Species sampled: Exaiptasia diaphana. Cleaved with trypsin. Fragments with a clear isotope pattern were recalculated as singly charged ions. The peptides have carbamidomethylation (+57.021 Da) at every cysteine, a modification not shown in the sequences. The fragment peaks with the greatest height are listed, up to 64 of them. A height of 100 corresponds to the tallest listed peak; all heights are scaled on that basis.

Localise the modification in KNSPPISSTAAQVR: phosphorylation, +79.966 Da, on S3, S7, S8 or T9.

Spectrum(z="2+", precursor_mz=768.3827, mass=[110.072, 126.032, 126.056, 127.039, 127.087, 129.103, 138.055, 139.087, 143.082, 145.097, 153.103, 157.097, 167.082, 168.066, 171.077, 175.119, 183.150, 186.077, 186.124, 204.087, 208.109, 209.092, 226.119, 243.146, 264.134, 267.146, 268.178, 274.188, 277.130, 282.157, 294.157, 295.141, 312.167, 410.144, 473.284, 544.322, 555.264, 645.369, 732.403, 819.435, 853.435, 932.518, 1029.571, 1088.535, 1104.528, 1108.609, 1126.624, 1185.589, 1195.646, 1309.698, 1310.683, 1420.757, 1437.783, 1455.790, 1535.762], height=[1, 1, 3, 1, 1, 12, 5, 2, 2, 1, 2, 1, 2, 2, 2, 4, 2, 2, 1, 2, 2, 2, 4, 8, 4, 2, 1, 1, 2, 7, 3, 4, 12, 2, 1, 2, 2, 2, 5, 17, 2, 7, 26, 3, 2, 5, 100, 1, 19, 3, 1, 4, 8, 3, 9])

Checked against y8 at 819.435, y10 at 1029.571 and y11 at 1126.624: S3 fits, no fit for S7. A modification at S3 accounts for y8 at 819.435, y10 at 1029.571 and y11 at 1126.624, whereas one at S8 does not. y8 at 819.435, y10 at 1029.571 and y11 at 1126.624: consistent with S3, not with T9. The modification sits at S3, so the peptide is KNS(+79.97)PPISSTAAQVR.

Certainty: 99%
Fragment matches:
143.082,AA internal
175.119,y1
226.119,b2-NH3
243.146,b2
274.188,y2
312.167,b3-H3PO4
410.144,b3
473.284,y4
544.322,y5
645.369,y6
732.403,y7
819.435,y8
932.518,y9
1029.571,y10
1108.609,y11-H2O
1126.624,y11
1195.646,y12-H3PO4
1309.698,y13-H3PO4
1535.762,p